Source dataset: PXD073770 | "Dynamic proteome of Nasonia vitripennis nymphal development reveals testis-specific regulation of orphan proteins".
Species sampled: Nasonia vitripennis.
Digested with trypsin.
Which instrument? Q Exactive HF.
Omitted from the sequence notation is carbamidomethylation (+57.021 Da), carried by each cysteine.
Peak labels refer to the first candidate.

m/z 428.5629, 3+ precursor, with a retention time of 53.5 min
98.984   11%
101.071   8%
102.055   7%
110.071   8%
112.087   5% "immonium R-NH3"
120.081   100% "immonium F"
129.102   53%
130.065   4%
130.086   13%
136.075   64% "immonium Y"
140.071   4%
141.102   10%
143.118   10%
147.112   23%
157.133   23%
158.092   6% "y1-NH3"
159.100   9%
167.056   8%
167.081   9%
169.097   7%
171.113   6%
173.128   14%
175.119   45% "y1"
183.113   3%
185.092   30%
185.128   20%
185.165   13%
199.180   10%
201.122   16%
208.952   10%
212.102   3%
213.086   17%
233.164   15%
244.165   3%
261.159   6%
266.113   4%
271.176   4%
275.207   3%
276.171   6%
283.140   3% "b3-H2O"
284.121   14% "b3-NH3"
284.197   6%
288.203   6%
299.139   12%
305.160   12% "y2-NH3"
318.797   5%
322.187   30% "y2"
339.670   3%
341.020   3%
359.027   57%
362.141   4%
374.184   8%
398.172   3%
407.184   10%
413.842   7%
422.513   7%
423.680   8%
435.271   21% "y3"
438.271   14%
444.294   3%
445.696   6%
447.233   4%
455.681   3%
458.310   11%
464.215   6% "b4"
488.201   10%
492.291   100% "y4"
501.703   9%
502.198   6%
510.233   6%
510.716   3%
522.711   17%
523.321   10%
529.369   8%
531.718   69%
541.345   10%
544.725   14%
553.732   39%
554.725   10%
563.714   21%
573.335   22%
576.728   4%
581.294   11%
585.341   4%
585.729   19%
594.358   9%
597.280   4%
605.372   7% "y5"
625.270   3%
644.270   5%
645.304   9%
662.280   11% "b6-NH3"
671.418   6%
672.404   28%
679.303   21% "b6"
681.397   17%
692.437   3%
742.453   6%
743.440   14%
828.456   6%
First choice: DGKYTNIGLFR
Confidence: 99%
Intensity explained: 32%
Cleavages seen: 6 of 10
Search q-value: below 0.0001
Source protein: G domain-containing protein (107980959, A0A7M7J2Y3)
Location: 253-263
Organism: Nasonia vitripennis
Observed mass: 1282.667 Da
Probably co-isolated: LAVDAVLR, charge 2, m/z 428.77; its peaks: 185.13: b2, 284.20: b3, 288.20: y2, 458.31: y4, 573.34: y5, 672.40: y6, 743.44: y7